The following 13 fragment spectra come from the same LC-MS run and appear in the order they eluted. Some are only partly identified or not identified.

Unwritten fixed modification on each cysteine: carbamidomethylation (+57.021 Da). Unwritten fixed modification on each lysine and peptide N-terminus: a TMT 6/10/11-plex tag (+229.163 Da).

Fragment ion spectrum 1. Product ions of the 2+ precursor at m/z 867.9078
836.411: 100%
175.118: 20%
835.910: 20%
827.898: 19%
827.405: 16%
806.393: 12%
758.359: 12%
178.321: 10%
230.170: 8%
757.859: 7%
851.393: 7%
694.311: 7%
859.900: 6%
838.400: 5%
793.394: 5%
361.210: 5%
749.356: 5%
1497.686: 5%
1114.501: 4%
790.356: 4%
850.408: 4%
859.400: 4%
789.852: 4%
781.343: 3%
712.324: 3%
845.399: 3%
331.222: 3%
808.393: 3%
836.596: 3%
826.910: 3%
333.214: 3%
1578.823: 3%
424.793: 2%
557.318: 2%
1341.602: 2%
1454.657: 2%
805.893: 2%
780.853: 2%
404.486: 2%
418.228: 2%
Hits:
- MGPSGGEGM[Oxidation]EPERR (90%)
Chemical formula: C66[13C]4H116N21[15N]O25S2; Calculated monoisotopic mass: 1733.8028 Da; Matched intensity: 30%; Protein match: LIM and SH3 domain protein 1 (LASP1, Q14847); Observed mass: 1733.801 Da
Fragment matches:
- 175.118: y1
- 331.222: y2
- 557.318: y4
- 361.210: b1
- 418.228: b2
- 845.399: b7
- 780.853: b13^2
- 827.405: b7-18
- 1114.501: b10-64
- 333.214: a1
- 835.910: prec-64^2
- 859.400: prec-17^2
- 230.170: whole tag
- 859.900: prec-17^2 M+1

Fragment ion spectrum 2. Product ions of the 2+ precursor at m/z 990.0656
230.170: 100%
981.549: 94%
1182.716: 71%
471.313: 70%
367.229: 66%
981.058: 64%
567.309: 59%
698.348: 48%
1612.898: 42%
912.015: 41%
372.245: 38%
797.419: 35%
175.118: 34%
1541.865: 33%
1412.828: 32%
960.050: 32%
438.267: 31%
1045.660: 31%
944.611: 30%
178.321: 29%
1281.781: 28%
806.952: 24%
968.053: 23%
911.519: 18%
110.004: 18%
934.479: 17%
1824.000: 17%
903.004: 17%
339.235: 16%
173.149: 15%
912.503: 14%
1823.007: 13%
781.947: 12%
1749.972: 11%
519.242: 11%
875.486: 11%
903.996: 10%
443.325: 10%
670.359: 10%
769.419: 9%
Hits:
- HAEMVHTGLKLER (99%)
Chemical formula: C81[13C]8H149N23[15N]2O23S; Calculated monoisotopic mass: 1978.1188 Da; Matched intensity: 70%; Protein match: Adenylyl cyclase-associated protein 1 (CAP1, Q01518); Observed mass: 1978.117 Da
Fragment matches:
- 175.118: y1
- 944.611: y6
- 1045.660: y7
- 1182.716: y8
- 1281.781: y9
- 1412.828: y10
- 1541.865: y11
- 1612.898: y12
- 806.952: y12^2
- 367.229: b1
- 438.267: b2
- 567.309: b3
- 698.348: b4
- 797.419: b5
- 934.479: b6
- 781.947: b10^2
- 903.004: b12^2
- 339.235: a1
- 670.359: a4
- 769.419: a5
- 981.058: prec-18^2
- 981.549: prec-17^2
- 230.170: whole tag

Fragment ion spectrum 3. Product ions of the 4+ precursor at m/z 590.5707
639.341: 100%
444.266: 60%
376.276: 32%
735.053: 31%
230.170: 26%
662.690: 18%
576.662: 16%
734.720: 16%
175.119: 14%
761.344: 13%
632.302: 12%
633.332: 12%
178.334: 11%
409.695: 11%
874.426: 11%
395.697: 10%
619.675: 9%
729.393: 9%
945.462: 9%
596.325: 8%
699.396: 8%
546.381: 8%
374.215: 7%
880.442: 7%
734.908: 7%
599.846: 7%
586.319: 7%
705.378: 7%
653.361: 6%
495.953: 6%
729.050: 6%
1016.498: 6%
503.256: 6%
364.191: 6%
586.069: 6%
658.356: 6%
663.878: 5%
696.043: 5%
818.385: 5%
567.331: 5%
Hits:
- VDEREKQAALEEEQAR (99%)
Chemical formula: C93[13C]8H169N27[15N]2O35; Calculated monoisotopic mass: 2358.2545 Da; Matched intensity: 67%; Protein match: Phosphatidylinositol-binding clathrin assembly protein (PICALM, Q13492); Observed mass: 2358.254 Da
Fragment matches:
- 175.119: y1
- 374.215: y3
- 503.256: y4
- 632.302: y5
- 761.344: y6
- 874.426: y7
- 945.462: y8
- 1016.498: y9
- 596.325: y13^3
- 639.341: y14^3
- 444.266: b2
- 495.953: b9^3
- 576.662: b11^3
- 619.675: b12^3
- 662.690: b13^3
- 705.378: b14^3
- 729.050: b15^3
- 599.846: b6-17^2
- 663.878: b7-17^2
- 699.396: b8-17^2
- 734.908: b9-17^2
- 586.069: prec-18^4
- 586.319: prec-17^4
- 230.170: whole tag

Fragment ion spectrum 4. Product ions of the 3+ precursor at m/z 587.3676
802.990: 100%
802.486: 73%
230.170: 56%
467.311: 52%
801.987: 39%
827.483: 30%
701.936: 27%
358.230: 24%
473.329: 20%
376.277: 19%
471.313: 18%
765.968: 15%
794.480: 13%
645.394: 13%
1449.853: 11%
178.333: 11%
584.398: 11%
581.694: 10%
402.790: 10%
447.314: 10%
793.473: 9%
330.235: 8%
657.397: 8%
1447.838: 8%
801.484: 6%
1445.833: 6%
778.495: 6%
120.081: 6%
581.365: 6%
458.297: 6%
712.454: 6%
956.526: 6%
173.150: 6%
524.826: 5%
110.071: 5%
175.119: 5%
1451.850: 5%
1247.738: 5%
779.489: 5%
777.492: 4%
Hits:
- QLLQDEKAK (99%)
Chemical formula: C70[13C]12H141N16[15N]3O22; Calculated monoisotopic mass: 1759.0812 Da; Matched intensity: 47%; Protein match: Tax1-binding protein 1 (TAX1BP1, Q86VP1); Observed mass: 1759.081 Da
Fragment matches:
- 376.277: y1
- 447.314: y2
- 402.790: y3^2
- 467.311: y4^2
- 524.826: y5^2
- 645.394: y7^2
- 701.936: y8^2
- 358.230: b1
- 471.313: b2
- 584.398: b3
- 712.454: b4
- 827.483: b5
- 956.526: b6
- 657.397: b7^2
- 330.235: a1
- 581.365: prec-18^3
- 581.694: prec-17^3
- 230.170: whole tag

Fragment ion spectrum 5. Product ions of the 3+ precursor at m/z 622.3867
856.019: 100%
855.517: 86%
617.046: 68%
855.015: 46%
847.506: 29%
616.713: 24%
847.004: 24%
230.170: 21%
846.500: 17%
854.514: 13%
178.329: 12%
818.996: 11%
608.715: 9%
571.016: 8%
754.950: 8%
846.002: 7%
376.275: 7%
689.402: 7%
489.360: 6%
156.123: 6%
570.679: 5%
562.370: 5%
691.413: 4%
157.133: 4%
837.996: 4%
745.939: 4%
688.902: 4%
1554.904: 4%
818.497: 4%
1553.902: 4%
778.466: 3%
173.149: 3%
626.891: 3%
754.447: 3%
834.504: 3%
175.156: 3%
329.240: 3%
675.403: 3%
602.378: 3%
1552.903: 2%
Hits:
- VREEFKELK (90%)
Chemical formula: C77[13C]12H148N17[15N]3O22; Calculated monoisotopic mass: 1864.1391 Da; Matched intensity: 12%; Protein match: Prelamin-A/C (LMNA, P02545); Observed mass: 1864.138 Da
Fragment matches:
- 376.275: y1
- 489.360: y2
- 329.240: b1
- 688.902: b7^2
- 616.713: prec-17^3
- 230.170: whole tag
- 689.402: b7^2 M+1

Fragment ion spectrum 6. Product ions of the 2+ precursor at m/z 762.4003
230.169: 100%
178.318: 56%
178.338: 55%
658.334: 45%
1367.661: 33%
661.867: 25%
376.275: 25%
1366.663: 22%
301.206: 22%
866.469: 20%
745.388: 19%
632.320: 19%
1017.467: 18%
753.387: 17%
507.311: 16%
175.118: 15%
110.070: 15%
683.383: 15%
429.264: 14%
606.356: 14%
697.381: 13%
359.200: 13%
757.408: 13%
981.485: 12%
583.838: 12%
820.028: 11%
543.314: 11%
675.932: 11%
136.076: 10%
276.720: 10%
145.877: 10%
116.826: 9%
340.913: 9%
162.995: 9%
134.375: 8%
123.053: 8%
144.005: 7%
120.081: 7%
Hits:
- AQNDVMEMK (99%)
Chemical formula: C58[13C]8H112N14[15N]2O20S2; Calculated monoisotopic mass: 1522.7889 Da; Matched intensity: 42%; Protein match: B-cell receptor-associated protein 29 (BCAP29, Q9UHQ4); Observed mass: 1522.786 Da
Fragment matches:
- 376.275: y1
- 507.311: y2
- 866.469: y5
- 981.485: y6
- 301.206: b1
- 429.264: b2
- 543.314: b3
- 658.334: b4
- 757.408: b5
- 1017.467: b7
- 753.387: prec-18^2
- 230.169: whole tag

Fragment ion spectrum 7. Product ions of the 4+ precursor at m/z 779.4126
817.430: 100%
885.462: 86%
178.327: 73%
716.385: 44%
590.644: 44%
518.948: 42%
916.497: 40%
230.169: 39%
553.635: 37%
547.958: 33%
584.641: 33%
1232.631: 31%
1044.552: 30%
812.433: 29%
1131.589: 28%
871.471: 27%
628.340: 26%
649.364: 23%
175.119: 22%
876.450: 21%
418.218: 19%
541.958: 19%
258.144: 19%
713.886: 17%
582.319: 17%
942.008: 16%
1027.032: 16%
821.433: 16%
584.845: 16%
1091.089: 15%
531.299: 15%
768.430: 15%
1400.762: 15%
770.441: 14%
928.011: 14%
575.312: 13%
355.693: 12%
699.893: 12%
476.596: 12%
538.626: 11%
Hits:
- SQHQTKEEQSQITSQVTGQIGWR (99%)
Chemical formula: C127[13C]8H218N38[15N]2O44; Calculated monoisotopic mass: 3113.6260 Da; Matched intensity: 72%; Protein match: AP-2 complex subunit mu (AP2M1, Q96CW1); Observed mass: 3113.621 Da
Fragment matches:
- 175.119: y1
- 418.218: y3
- 531.299: y4
- 716.385: y6
- 817.430: y7
- 916.497: y8
- 1044.552: y9
- 1131.589: y10
- 1232.631: y11
- 582.319: b3
- 355.693: b4^2
- 584.845: b6^2
- 649.364: b7^2
- 713.886: b8^2
- 518.948: b9^3
- 821.433: b10^2
- 547.958: b10^3
- 885.462: b11^2
- 590.644: b11^3
- 942.008: b12^2
- 628.340: b12^3
- 812.433: b10-18^2
- 876.450: b11-18^2
- 1027.032: b14-18^2
- 258.144: internal VTG
- 230.169: whole tag

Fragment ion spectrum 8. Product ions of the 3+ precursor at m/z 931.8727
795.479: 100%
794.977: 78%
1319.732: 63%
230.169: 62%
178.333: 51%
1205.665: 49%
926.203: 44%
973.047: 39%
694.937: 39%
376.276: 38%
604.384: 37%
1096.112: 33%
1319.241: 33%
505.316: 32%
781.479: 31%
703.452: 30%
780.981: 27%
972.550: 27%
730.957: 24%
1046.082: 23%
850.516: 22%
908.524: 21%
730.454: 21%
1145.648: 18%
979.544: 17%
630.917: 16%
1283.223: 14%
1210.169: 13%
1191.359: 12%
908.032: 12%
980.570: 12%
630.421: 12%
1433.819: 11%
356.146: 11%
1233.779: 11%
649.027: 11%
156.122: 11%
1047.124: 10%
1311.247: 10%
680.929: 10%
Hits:
- SKKVEEAEPEEFVVEK (99%)
Chemical formula: C115[13C]16H213N23[15N]4O38; Calculated monoisotopic mass: 2792.5983 Da; Matched intensity: 63%; Protein match: Chromobox protein homolog 3 (CBX3, Q13185); Observed mass: 2792.596 Da
Fragment matches:
- 376.276: y1
- 505.316: y2
- 604.384: y3
- 703.452: y4
- 850.516: y5
- 1205.665: y8
- 630.421: b5^2
- 694.937: b6^2
- 730.454: b7^2
- 794.977: b8^2
- 908.032: b10^2
- 972.550: b11^2
- 1046.082: b12^2
- 926.203: prec-17^3
- 356.146: internal EPE
- 230.169: whole tag
- 630.917: b5^2 M+1
- 730.957: b7^2 M+1
- 795.479: b8^2 M+1
- 973.047: b11^2 M+1

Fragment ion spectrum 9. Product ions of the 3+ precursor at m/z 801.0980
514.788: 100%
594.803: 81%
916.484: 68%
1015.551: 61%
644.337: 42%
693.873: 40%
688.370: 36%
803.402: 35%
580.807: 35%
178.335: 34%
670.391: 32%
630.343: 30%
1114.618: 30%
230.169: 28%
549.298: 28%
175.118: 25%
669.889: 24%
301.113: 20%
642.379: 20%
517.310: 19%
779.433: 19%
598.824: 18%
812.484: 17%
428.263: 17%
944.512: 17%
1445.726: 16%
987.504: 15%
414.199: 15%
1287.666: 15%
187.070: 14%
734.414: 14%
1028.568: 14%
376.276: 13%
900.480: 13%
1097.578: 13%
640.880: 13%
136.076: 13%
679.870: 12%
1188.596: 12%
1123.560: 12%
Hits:
- RLTQNADCVVVLDNTALNR (90%)
Chemical formula: C97[13C]4H174N31[15N]O33S; Calculated monoisotopic mass: 2400.2746 Da; Matched intensity: 60%; Observed mass: 2400.272 Da
Fragment matches:
- 175.118: y1
- 688.370: y6
- 803.402: y7
- 916.484: y8
- 1015.551: y9
- 1114.618: y10
- 1028.568: b7
- 514.788: b7^2
- 1188.596: b8
- 594.803: b8^2
- 1287.666: b9
- 644.337: b9^2
- 693.873: b10^2
- 549.298: y10-17^2
- 187.070: internal AD
- 301.113: internal NAD
- 230.169: whole tag

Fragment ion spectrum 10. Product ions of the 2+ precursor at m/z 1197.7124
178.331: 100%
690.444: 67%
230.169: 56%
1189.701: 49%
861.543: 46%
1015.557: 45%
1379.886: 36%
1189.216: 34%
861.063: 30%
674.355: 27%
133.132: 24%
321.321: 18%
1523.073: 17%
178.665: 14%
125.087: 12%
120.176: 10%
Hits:
- SEIDLLDIRTEFKK (60%)
Observed mass: 2393.410 Da
Fragment matches:
- 1379.886: y7
- 690.444: y7^2
- 674.355: b4
- 1015.557: b7
- 1189.216: prec-17^2
- 230.169: whole tag

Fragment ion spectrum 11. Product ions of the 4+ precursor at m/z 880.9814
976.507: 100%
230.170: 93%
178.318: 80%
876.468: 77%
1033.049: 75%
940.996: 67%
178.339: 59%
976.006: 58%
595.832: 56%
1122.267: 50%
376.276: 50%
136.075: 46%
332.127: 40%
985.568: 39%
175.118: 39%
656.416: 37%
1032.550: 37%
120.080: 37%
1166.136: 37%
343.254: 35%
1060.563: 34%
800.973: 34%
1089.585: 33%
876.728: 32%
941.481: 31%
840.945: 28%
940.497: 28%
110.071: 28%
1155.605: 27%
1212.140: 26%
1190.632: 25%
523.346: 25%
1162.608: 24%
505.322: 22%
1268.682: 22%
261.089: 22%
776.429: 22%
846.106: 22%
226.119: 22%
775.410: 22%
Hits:
- IALELSELVVYCRPVPFDEEKIGTER (90%)
Chemical formula: C153[13C]8H260N36[15N]2O47S; Calculated monoisotopic mass: 3519.9053 Da; Matched intensity: 39%; Protein match: 1-phosphatidylinositol 4,5-bisphosphate phosphodiesterase gamma-1 (PLCG1, P19174); Observed mass: 3519.896 Da
Fragment matches:
- 175.118: y1
- 595.832: y8^2
- 775.410: y11^2
- 1162.608: y17^2
- 1212.140: y18^2
- 1268.682: y19^2
- 846.106: y19^3
- 343.254: b1
- 656.416: b4
- 985.568: b7
- 1166.136: b18^2
- 876.468: prec-18^4
- 876.728: prec-17^4
- 120.080: imm. F
- 136.075: imm. Y
- 230.170: whole tag

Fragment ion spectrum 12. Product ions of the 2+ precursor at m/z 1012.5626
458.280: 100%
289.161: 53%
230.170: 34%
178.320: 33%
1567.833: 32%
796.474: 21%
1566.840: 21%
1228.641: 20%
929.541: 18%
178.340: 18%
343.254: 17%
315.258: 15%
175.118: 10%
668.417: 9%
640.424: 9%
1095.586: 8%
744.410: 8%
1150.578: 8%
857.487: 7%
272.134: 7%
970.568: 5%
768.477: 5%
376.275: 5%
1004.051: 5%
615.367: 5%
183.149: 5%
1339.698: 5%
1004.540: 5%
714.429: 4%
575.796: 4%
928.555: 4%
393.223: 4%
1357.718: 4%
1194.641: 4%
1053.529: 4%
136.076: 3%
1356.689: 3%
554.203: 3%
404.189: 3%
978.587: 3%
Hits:
- LDPIQPSDVLSLLDNR (99%)
Chemical formula: C86[13C]4H151N22[15N]O29; Calculated monoisotopic mass: 2023.1153 Da; Matched intensity: 73%; Protein match: Sulfhydryl oxidase 2 (QSOX2, Q6ZRP7); Observed mass: 2023.111 Da
Fragment matches:
- 175.118: y1
- 289.161: y2
- 404.189: y3
- 929.541: y8
- 1228.641: y11
- 1566.840: y14
- 343.254: b1
- 458.280: b2
- 668.417: b4
- 796.474: b5
- 1095.586: b8
- 272.134: y2-17
- 315.258: a1
- 640.424: a4
- 768.477: a5
- 1004.051: prec-17^2
- 230.170: whole tag
- 1567.833: y14 M+1

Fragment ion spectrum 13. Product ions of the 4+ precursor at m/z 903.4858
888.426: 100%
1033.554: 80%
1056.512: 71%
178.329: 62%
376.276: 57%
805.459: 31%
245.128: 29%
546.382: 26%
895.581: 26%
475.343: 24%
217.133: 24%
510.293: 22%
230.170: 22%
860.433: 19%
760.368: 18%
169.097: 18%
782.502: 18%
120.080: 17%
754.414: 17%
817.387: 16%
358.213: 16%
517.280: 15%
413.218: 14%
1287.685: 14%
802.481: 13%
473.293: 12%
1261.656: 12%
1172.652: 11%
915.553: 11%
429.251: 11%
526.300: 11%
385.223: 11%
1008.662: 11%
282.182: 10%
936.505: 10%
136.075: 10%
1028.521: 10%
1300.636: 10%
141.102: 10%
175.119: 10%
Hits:
- TGGAEDGAPAPFIAVQPFPALLDLPMGSDAVK (90%)
Chemical formula: C159[13C]8H262N36[15N]2O48S; Calculated monoisotopic mass: 3609.9159 Da; Matched intensity: 76%; Protein match: RCC1 domain-containing protein 1 (RCCD1, A6NED2); Observed mass: 3609.914 Da
Fragment matches:
- 376.276: y1
- 475.343: y2
- 546.382: y3
- 805.459: y6
- 936.505: y7
- 1033.554: y8
- 517.280: y8^2
- 1261.656: y10
- 760.368: b6
- 817.387: b7
- 888.426: b8
- 1056.512: b10
- 1300.636: b12
- 860.433: a8
- 1028.521: a10
- 141.102: internal AP-28
- 169.097: internal AP
- 217.133: internal PF-28
- 245.128: internal PF
- 282.182: internal PAL
- 358.213: internal PFI
- 413.218: internal PAPF
- 429.251: internal APFI
- 510.293: internal PALLD
- 526.300: internal PAPFI
- 120.080: imm. F
- 230.170: whole tag

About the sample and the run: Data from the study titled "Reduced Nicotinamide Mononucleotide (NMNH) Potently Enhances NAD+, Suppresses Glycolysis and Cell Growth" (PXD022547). Sample source (organism): Homo sapiens. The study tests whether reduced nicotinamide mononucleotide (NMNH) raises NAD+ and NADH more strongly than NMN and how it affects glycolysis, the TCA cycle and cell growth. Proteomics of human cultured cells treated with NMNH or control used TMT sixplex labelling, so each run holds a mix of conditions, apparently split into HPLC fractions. Recorded for this sample: material: cultured cells. Proteins were cut into peptides with trypsin. Instrument and fragmentation method: Orbitrap Fusion Lumos, HCD.